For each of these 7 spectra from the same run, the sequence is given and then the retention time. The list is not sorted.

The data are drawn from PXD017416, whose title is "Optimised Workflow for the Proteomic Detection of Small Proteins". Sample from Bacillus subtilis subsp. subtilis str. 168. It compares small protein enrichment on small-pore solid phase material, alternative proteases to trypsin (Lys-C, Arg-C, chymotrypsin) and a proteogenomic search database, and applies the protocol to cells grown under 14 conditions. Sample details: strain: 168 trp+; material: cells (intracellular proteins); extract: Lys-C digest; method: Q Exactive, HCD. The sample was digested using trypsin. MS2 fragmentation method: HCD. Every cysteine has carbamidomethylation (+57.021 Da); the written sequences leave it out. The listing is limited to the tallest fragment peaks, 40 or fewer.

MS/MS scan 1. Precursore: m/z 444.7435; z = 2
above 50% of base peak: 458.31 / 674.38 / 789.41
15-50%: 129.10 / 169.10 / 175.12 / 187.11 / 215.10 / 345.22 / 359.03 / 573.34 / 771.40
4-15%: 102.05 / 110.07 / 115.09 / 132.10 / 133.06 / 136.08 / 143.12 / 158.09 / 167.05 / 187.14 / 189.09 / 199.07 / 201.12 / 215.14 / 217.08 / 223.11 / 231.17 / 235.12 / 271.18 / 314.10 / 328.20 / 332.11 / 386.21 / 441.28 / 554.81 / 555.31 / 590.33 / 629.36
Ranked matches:
1. VDTDIGLR (confidence 0.99)
Assignments: 458.31 is y4, 674.38 is y6, 789.41 is y7, 187.11 is a2, 345.22 is y3, 215.10 is b2, 175.12 is y1, 771.40 is y7-H2O, 573.34 is y5, 328.20 is y3-NH3, 217.08 is internal-DT, 158.09 is y1-NH3, 314.10 is internal-DTD-H2O, 332.11 is internal-DTD, 199.07 is internal-DT-H2O, 189.09 is internal-DT-CO, 441.28 is y4-NH3, 271.18 is y2-NH3, 386.21 is y7-H2O^2
Elution time: 60.8 minutes

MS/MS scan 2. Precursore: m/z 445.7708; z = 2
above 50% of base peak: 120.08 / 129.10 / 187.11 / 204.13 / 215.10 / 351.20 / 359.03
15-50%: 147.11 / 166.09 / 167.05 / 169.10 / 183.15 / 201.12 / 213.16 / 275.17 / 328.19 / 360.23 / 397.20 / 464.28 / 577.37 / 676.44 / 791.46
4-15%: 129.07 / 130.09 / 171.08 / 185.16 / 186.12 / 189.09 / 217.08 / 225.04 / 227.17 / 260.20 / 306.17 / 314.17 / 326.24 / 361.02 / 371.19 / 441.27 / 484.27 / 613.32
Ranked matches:
1. VDVLLFGK (confidence 0.99)
Assignments: 129.10 is y1-H2O, 351.20 is y3, 120.08 is immonium F, 215.10 is b2, 204.13 is y2, 187.11 is a2, 464.28 is y4, 328.19 is internal-DVL, 791.46 is y7, 577.37 is y5, 676.44 is y6, 213.16 is internal-VL, 147.11 is y1, 441.27 is internal-DVLL, 185.16 is internal-VL-CO, 186.12 is y2-H2O, 326.24 is internal-VLL, 130.09 is y1-NH3, 227.17 is internal-LL, 314.17 is b3
Elution time: 98.9 minutes

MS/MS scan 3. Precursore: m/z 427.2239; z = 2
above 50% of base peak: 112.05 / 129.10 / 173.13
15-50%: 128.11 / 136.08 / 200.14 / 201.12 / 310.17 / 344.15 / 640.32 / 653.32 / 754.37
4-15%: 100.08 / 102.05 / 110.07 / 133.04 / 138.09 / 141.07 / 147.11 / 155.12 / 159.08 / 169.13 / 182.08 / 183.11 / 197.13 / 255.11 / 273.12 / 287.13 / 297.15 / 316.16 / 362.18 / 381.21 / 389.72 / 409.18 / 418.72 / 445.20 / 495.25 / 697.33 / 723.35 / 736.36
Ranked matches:
1. VTGTNAKY (confidence 0.99)
Assignments: 173.13 is a2, 754.37 is y7, 653.32 is y6, 310.17 is y2, 136.08 is immonium Y, 201.12 is b2, 344.15 is internal-GTNA, 273.12 is internal-GTN, 381.21 is y3, 255.11 is internal-GTN-H2O, 495.25 is y4, 736.36 is y7-H2O, 183.11 is b2-H2O, 287.13 is internal-TNA, 182.08 is y1
Elution time: 15.1 minutes

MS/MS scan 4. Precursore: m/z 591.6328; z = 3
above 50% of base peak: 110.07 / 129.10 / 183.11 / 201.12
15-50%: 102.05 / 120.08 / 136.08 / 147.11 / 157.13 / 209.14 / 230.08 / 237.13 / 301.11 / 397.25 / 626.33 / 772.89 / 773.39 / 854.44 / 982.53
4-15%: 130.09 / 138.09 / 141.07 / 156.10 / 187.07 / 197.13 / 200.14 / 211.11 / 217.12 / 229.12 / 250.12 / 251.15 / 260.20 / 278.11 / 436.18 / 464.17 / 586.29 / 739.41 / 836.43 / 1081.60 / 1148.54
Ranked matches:
1. EVADNYVKDINDHLK (confidence 0.99)
Assignments: 129.10 is y1-H2O, 201.12 is a2, 110.07 is immonium H, 136.08 is immonium Y, 230.08 is internal-DN, 854.44 is y7, 982.53 is y8, 301.11 is internal-ADN, 397.25 is y3, 102.05 is a1, 773.39 is y13^2 iso1, 626.33 is y5, 147.11 is y1, 772.89 is y13^2, 187.07 is internal-AD, 739.41 is y6, 1081.60 is y9, 211.11 is b2-H2O, 250.12 is internal-NY-CO, 464.17 is internal-ADNY, 260.20 is y2, 251.15 is internal-HL, 229.12 is b2, 836.43 is y7-H2O, 130.09 is y1-NH3, 278.11 is internal-NY
Elution time: 82.1 minutes

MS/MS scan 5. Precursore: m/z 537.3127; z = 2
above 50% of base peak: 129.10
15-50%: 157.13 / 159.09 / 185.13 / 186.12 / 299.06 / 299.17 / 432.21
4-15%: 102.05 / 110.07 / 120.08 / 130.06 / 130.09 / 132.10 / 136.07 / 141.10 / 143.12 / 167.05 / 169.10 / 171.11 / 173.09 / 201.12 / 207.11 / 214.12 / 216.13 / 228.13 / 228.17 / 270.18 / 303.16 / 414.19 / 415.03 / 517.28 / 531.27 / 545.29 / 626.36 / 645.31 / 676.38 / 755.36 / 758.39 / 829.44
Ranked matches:
1. ALNVSSKEIL (confidence 0.99)
Assignments: 157.13 is a2, 299.17 is b3, 185.13 is b2, 432.21 is internal-SSKE, 132.10 is y1, 829.44 is b8, 676.38 is y6, 303.16 is internal-SSK, 102.05 is immonium E
Elution time: 69.5 minutes

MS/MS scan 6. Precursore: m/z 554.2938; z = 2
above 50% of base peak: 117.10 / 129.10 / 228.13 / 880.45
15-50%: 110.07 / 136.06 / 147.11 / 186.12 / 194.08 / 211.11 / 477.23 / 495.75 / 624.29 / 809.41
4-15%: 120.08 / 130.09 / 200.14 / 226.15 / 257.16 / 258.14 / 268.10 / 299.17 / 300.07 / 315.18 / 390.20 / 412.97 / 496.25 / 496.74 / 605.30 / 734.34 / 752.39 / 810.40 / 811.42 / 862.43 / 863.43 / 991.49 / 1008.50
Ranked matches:
1. VQAGKFSNEK (confidence 0.99)
Assignments: 129.10 is y1-H2O, 880.45 is y8, 228.13 is b2, 477.23 is y4, 624.29 is y5, 211.11 is b2-NH3, 809.41 is y7, 147.11 is y1, 495.75 is y9-H2O^2, 186.12 is internal-GK, 496.74 is y9-NH3^2 iso1, 496.25 is y9-NH3^2, 863.43 is y8-NH3, 130.09 is y1-NH3, 752.39 is y6, 390.20 is y3, 257.16 is internal-AGK, 120.08 is immonium F, 991.49 is y9-NH3, 862.43 is y8-H2O, 299.17 is b3, 258.14 is y2-H2O, 1008.50 is y9, 200.14 is a2
Elution time: 14.3 minutes

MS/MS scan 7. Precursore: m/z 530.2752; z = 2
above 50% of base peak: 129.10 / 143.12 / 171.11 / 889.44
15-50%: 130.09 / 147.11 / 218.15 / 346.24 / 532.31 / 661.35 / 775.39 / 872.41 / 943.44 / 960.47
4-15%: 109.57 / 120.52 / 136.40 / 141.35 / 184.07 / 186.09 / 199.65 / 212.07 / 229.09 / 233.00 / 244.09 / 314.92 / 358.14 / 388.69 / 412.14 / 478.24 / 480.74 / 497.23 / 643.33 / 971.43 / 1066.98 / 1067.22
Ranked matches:
1. VANNEADKAK (confidence 0.99)
Assignments: 143.12 is a2, 889.44 is y8, 129.10 is y1-H2O, 171.11 is b2, 532.31 is y5, 775.39 is y7, 346.24 is y3, 218.15 is y2, 872.41 is y8-NH3, 960.47 is y9, 147.11 is y1, 661.35 is y6, 130.09 is y1-NH3, 943.44 is y9-NH3, 186.09 is internal-AN, 244.09 is internal-NE, 480.74 is y9^2, 358.14 is internal-NNE, 229.09 is internal-NN, 643.33 is y6-H2O
Elution time: 7.7 minutes